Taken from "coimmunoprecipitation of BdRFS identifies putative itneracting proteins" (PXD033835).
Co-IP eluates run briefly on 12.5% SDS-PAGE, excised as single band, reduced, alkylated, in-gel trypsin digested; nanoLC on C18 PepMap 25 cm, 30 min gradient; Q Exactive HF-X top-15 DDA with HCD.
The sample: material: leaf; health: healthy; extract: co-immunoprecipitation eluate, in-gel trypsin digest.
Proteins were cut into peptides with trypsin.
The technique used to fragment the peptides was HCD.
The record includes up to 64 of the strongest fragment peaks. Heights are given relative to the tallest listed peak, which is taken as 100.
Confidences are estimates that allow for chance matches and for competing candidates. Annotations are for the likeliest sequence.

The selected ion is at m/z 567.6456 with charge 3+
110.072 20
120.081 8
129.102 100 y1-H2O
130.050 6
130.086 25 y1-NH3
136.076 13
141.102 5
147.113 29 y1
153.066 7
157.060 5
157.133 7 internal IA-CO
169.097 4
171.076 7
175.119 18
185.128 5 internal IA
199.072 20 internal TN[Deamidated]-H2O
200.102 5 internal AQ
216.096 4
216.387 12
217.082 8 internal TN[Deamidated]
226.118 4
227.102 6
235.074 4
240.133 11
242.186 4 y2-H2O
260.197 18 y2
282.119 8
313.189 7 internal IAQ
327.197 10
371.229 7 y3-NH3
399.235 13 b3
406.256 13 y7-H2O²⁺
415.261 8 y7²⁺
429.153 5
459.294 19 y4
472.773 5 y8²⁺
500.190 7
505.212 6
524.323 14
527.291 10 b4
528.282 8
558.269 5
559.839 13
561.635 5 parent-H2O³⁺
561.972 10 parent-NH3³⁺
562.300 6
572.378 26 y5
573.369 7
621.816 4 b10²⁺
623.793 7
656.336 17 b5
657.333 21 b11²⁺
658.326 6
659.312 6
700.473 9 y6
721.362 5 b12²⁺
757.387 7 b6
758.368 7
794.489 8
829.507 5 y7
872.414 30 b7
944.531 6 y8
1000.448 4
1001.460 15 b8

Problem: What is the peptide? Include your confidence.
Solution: RLEQETN[Deamidated]EKIAQLK (99%)

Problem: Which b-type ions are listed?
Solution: b3, b4, b5, b6, b7, b8, b10, b11 and b12.

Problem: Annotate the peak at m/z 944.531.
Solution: The m/z 944.531 peak is y8, meaning the last 8 residues (NEKIAQLK), charge 1+.

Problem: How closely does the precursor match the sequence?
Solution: Referenced to the computed m/z of 567.6441, the error is +2.6 ppm.

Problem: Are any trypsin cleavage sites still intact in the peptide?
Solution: 2 (after R1 and K9).